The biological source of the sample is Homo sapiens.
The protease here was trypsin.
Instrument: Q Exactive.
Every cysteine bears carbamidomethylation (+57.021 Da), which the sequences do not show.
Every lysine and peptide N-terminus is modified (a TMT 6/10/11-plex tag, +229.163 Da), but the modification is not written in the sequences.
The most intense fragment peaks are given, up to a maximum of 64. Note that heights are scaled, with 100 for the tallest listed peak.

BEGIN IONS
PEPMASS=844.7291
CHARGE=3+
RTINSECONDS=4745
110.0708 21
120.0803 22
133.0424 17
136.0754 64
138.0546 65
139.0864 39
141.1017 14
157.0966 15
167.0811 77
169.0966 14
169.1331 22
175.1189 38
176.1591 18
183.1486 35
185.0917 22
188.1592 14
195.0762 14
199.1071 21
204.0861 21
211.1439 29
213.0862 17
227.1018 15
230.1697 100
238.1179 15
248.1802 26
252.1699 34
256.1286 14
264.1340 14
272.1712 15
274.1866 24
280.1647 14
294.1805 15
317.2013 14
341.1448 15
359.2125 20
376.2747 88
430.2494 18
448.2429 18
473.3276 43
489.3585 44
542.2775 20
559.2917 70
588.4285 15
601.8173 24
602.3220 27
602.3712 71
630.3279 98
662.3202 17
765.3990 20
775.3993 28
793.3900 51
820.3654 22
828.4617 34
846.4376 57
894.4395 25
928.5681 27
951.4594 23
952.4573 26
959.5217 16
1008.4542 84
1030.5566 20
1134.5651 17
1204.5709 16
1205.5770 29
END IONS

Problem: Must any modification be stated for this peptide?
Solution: Yes, specifically phosphorylation on S9.

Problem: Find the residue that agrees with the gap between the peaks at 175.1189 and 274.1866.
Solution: gap=99.0677; residue=valine (V); residue mass=99.0684

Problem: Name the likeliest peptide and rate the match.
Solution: EAEAYTGLS[Phospho]PPVPSFNCEVR
Certainty: 0.99
Also possible: -

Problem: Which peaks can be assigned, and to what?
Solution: 230.1697: cleaved tag, 630.3279: b4+, 1008.4542: y8+, 559.2917: b3+, 136.0754: immonium Y, 793.3900: b5+, 175.1189: y1+, 952.4573: b7+ iso1, 894.4395: b6+, 274.1866: y2+, 951.4594: b7+, 120.0803: immonium F, 359.2125: b1+, 765.3990: a5+, 430.2494: b2+, 133.0424: immonium C(cam), 1204.5709: y10+, 294.1805: internal-PPV

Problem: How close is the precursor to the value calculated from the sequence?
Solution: The calculated m/z is 844.7275, so the error is +1.9 ppm.

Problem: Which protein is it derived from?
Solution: E3 ubiquitin-protein ligase Praja-2 (PJA2, O43164), residues 208 to 227.